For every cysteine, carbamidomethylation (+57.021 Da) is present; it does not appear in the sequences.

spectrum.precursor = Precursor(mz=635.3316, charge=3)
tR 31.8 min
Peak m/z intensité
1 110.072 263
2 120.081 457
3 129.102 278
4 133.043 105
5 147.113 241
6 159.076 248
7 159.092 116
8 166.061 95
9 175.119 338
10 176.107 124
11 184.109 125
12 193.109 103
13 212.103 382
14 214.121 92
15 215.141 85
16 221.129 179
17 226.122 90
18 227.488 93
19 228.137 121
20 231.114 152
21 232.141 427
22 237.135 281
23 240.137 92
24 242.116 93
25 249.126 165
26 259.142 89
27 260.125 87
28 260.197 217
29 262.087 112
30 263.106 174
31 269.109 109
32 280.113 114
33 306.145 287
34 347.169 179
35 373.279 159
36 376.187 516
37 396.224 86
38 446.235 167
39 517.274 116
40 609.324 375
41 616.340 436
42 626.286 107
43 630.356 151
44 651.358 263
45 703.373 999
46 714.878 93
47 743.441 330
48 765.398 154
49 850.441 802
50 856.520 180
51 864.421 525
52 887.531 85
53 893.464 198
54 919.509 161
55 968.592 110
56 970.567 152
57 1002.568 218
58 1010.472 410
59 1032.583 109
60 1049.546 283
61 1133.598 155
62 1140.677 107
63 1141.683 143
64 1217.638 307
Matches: {"FTLNPNPAGVQNPHIER": "secure, 99%"}
Calculated mass: 1902.9700 Da
Error: +1.5 ppm
Bonds covered: 8 of 16
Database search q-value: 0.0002
Source protein: Dual specificity mitogen-activated protein kinase kinase 4 (MAP2K4, A0AAA9T950)
Neutral mass: 1902.973 Da
Residues the ladder does not order: F1-T2, L3-N4, P5-N6, P7-A8, G9-V10, P13-E16
Fragment assignments:
110.07 immonium H
120.08 immonium F
175.12 y1
221.13 a2
228.14 int(AGV)
231.11 b2-H2O
249.13 b2
609.32 y11(2+)
651.36 y5
714.88 y13(2+)
765.40 y6
893.46 y7
1049.55 y9
1217.64 y11

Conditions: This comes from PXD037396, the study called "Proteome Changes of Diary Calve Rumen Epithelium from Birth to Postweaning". Species sampled: Bos taurus. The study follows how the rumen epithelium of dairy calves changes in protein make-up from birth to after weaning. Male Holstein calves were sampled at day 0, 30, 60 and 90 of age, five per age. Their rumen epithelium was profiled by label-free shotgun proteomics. Conditions of this sample: strain: Holstein; material: rumen epithelium. Enzymatic digestion was performed using trypsin. Instrument and fragmentation method: Q Exactive HF, HCD.